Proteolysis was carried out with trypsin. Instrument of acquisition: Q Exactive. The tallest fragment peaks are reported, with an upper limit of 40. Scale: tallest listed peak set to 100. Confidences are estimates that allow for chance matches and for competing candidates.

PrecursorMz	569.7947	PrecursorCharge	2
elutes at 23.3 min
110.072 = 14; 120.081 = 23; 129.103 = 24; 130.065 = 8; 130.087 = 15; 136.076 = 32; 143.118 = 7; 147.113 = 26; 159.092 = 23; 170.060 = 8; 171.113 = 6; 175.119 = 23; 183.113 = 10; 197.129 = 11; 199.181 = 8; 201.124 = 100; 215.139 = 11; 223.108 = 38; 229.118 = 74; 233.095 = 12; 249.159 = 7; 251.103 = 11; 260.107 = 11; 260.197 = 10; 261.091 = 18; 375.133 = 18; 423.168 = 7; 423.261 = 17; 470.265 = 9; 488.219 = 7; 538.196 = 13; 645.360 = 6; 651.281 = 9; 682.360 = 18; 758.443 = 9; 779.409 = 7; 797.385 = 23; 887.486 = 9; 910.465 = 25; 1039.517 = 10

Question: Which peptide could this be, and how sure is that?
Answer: {"VEIDMQYIK": "99%"}

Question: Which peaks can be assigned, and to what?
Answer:
147.113 → y1
260.197 → y2
423.261 → y3
682.360 → y5
797.385 → y6
910.465 → y7
1039.517 → y8
229.118 → b2
129.103 → y1-18
130.087 → y1-17
201.124 → a2
260.107 → internal MQ
375.133 → internal DMQ
423.168 → internal MQY
488.219 → internal IDMQ
538.196 → internal DMQY
136.076 → imm Y

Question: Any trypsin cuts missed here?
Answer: No.